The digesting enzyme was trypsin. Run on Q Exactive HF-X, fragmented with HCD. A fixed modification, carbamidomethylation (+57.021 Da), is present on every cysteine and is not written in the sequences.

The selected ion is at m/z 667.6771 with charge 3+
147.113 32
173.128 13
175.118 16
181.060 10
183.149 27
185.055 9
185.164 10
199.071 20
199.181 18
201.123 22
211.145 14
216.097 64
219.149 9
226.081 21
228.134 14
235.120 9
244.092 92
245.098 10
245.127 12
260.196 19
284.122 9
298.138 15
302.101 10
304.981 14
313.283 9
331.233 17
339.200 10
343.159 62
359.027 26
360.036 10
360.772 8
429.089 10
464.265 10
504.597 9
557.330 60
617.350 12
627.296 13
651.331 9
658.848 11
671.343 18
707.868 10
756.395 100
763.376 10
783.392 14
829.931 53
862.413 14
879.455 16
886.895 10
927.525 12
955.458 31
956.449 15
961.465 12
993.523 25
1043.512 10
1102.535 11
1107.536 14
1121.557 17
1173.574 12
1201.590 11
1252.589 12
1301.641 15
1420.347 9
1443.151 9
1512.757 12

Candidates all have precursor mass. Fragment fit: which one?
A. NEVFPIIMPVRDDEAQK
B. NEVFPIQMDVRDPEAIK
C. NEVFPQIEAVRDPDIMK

B, NEVFPIQMDVRDPEAIK. For the b and y ions, the match counts are 9 for A, 15 for B and 8 for C.

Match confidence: near certain
Fragment annotation:
147.11 → y1
183.15 → internal PI-CO
211.15 → internal PI
216.10 → a2
226.08 → b2-H2O
244.09 → b2
245.13 → internal FP
260.20 → y2
298.14 → internal PEA
331.23 → y3
339.20 → internal PIQ
343.16 → b3
464.27 → y8++
557.33 → y5
651.33 → y11++
707.87 → y12++
756.40 → y13++
829.93 → y14++
862.41 → b15-H2O++
879.46 → y15++
927.53 → y8
1173.57 → b10
1301.64 → y11